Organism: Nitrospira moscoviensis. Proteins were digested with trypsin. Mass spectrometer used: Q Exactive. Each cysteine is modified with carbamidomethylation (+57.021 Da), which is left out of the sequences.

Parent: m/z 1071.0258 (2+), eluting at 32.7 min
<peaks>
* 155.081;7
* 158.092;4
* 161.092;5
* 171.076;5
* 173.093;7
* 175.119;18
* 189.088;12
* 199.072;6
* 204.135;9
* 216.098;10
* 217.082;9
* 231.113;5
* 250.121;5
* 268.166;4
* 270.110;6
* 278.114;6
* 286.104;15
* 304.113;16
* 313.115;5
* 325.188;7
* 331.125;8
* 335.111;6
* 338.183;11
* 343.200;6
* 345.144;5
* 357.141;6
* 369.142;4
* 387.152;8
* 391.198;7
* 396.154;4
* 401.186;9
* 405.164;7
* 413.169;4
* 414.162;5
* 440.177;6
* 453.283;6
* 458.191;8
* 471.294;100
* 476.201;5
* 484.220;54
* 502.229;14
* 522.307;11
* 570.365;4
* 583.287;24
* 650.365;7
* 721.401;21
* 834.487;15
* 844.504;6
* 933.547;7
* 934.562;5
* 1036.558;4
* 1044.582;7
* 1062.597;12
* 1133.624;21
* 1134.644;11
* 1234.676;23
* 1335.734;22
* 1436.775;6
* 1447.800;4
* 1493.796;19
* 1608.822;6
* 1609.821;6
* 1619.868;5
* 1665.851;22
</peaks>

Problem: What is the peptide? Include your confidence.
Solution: TSDTAGDGTTTAT(fo)VLAQAIYR (prob. 0.90)

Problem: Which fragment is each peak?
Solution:
155.081: int. TA-H2O
158.092: y1-NH3
161.092: a2
171.076: b2-H2O
173.093: int. TA
175.119: y1
189.088: b2
199.072: int. DT-H2O
217.082: int. DT
286.104: b3-H2O
304.113: b3
331.125: int. GDGT
338.183: y2
387.152: b4-H2O
405.164: b4
458.191: b5-H2O
476.201: b5
522.307: y4
650.365: y5
721.401: y6
834.487: y7
933.547: y8
1044.582: y9-H2O
1062.597: y9
1133.624: y10
1234.676: y11
1335.734: y12
1436.775: y13
1493.796: y14
1608.822: y15
1609.821: y15 13C
1665.851: y16

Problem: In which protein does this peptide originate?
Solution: Chaperonin GroEL (groEL, A0A0K2G9S5), residues 80 to 100.

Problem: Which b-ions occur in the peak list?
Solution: b2, b3, b4 and b5.